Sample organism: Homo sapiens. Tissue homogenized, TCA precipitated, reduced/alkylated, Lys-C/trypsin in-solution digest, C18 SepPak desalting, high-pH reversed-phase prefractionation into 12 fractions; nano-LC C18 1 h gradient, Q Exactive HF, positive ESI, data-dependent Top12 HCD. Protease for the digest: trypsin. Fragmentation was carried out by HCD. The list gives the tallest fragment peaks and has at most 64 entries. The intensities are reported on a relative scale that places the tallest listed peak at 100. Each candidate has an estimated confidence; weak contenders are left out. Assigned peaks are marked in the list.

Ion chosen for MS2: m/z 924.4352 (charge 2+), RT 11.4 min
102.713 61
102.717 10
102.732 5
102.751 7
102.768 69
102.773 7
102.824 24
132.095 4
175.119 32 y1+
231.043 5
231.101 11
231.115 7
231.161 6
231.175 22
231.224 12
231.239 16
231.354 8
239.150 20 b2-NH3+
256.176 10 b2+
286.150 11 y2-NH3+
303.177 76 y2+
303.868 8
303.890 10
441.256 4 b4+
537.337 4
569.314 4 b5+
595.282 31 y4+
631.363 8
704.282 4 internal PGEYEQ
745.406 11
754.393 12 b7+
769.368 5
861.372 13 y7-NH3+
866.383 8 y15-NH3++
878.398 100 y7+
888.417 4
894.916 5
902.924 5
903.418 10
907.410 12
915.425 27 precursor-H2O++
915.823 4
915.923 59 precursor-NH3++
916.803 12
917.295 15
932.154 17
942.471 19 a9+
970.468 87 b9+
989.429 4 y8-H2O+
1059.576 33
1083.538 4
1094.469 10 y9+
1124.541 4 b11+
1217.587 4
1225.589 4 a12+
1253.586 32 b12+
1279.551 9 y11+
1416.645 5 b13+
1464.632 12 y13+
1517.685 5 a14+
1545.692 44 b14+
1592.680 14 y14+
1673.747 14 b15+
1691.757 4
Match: VRQGQGQSEPGEYEQR (very strong)
Modified residues: none; Cleavages seen: 11 of 15; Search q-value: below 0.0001; Protein: Cell surface glycoprotein MUC18 (MCAM, P43121); Residues: 76-91; Precursor neutral mass: 1846.856 Da